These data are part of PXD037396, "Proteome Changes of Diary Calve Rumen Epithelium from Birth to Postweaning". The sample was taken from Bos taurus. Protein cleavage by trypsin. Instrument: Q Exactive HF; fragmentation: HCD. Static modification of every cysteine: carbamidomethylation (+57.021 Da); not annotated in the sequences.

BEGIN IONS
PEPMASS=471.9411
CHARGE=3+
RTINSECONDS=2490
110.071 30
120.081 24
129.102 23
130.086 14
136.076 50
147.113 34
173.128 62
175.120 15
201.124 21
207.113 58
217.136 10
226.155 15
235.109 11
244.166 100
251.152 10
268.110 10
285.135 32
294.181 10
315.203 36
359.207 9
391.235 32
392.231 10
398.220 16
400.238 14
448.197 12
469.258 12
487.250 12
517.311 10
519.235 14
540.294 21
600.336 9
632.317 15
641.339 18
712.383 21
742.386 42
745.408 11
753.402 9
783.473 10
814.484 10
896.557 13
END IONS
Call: KTQELLS[Dehydrated]QLPFK
Confidence: long shot, 35%
Measured neutral mass: 1412.801 Da
What each peak is:
147.113,y_1
294.181,y_2
391.235,y_3
814.484,y_7
487.250,b_4
600.336,b_5
129.102,y_1-H2O
130.086,y_1-NH3
120.081,imm. F